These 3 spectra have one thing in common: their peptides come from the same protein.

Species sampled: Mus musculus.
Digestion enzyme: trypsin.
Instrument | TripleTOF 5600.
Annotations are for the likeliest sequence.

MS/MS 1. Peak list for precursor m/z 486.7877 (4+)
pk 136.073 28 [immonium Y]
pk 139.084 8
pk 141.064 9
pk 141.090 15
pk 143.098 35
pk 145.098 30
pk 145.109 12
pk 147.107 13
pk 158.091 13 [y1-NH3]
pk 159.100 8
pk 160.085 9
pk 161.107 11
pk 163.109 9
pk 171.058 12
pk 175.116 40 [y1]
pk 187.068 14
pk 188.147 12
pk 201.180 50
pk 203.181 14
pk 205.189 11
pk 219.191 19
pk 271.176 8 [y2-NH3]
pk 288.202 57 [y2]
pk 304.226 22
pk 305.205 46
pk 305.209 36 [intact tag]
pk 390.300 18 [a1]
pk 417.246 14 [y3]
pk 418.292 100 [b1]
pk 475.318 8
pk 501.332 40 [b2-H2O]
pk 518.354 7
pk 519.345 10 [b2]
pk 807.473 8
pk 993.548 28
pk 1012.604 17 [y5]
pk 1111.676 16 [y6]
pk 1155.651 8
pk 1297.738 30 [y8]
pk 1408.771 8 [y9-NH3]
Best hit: [iTRAQ8plex]-LTQGEVYK[iTRAQ8plex]ELR - 0.99

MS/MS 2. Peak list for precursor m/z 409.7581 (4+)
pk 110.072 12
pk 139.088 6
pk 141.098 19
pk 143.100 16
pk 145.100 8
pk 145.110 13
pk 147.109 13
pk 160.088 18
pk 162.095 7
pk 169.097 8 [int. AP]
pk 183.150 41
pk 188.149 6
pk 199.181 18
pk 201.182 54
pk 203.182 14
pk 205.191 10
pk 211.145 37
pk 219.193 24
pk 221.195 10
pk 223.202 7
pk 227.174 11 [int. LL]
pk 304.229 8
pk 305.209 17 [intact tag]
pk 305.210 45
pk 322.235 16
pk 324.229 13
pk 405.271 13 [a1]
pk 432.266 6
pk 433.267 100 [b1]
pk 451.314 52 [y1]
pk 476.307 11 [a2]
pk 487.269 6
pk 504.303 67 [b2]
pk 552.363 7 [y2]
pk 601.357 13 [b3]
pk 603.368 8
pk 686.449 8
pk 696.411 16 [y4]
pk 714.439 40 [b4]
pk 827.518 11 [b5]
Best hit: [iTRAQ8plex]-QAPLLIGSTK[iTRAQ8plex] - 0.99

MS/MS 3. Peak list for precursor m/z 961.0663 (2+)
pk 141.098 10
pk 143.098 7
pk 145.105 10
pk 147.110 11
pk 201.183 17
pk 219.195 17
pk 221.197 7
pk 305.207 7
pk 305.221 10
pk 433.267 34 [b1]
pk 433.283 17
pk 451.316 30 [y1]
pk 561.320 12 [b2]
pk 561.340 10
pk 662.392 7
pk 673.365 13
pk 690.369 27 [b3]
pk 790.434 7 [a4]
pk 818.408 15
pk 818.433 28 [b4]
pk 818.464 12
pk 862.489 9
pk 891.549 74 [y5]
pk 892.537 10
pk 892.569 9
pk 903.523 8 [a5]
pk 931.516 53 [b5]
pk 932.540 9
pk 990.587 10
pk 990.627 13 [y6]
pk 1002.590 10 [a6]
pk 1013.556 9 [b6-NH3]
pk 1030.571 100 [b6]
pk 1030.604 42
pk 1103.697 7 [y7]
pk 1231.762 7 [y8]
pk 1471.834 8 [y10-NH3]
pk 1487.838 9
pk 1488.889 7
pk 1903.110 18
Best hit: [iTRAQ8plex]-QQEQLVPTLEK[iTRAQ8plex] - 0.99

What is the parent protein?
Fatty acid synthase (Fasn, P19096).